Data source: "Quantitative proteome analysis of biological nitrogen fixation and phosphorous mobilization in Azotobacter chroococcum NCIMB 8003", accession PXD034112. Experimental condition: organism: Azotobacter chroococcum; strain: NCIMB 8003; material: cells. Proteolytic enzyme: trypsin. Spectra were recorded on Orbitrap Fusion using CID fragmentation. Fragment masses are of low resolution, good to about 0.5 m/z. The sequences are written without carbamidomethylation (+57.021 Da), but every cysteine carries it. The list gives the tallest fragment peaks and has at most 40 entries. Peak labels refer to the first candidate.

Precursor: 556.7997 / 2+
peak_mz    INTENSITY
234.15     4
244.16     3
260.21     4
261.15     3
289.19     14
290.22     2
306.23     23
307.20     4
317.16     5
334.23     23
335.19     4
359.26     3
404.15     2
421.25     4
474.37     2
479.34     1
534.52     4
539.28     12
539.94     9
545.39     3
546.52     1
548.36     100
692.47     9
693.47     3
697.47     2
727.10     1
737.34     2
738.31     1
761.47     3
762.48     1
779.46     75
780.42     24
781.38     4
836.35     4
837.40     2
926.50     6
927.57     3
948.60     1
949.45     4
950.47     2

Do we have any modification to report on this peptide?
No reportable modification.

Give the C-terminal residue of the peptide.
K = lysine.

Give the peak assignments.
y2	260.21
a2	306.23
b2-NH3	317.16
b2	334.23
y3	359.26
b3	421.25
y5	545.39
y5+i	546.52
y6	692.47
y6+i	693.47
y7-H2O	761.47
y7	779.46
y7+i	780.42
y8	926.50
y8+i	927.57
b8-NH3	949.45
b8-NH3+i	950.47

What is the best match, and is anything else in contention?
1. WFSFADVLK, confident